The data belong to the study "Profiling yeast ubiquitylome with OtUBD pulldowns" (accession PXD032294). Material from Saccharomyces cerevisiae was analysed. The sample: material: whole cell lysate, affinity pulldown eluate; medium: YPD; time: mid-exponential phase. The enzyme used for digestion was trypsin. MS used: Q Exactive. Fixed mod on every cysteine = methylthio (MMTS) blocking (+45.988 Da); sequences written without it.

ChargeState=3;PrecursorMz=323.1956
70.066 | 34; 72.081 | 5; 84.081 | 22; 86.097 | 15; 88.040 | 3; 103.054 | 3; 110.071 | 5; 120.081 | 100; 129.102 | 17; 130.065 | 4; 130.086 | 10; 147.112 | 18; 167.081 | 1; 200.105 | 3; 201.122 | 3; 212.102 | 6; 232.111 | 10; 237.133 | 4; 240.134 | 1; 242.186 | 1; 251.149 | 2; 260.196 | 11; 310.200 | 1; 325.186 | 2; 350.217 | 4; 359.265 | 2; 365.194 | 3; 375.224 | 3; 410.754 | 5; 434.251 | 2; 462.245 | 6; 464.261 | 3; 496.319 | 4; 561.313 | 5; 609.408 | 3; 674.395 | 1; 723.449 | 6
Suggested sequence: FPNLHVLK
Confidence: very high, 99%
Modifications: none | Molecular formula: C47H74N12O10 | Calculated mass: 966.5651 Da | Precursor error: -0.1 ppm | Intensity explained: 90% | Cleavages seen: 7 of 7 | Protein: Ran GTPase-activating protein 1 (RNA1, P11745) | Position in protein: 289-296 | Residues whose order the peaks leave open: none
Assignments: {"70.066": "P immonium", "72.081": "V immonium", "84.081": "K-NH3 immonium", "86.097": "L/I immonium", "110.071": "H immonium", "120.081": "F immonium", "129.102": "y1-H2O", "130.086": "y1-NH3", "147.112": "y1", "212.102": "internal PN", "237.133": "internal HV", "242.186": "y2-H2O", "251.149": "internal LH", "260.196": "y2", "325.186": "internal PNL", "350.217": "internal LHV", "359.265": "y3", "365.194": "internal NLH", "410.754": "y7^2", "462.245": "internal PNLH", "464.261": "internal NLHV", "496.319": "y4", "561.313": "internal PNLHV", "609.408": "y5", "674.395": "internal PNLHVL", "723.449": "y6"}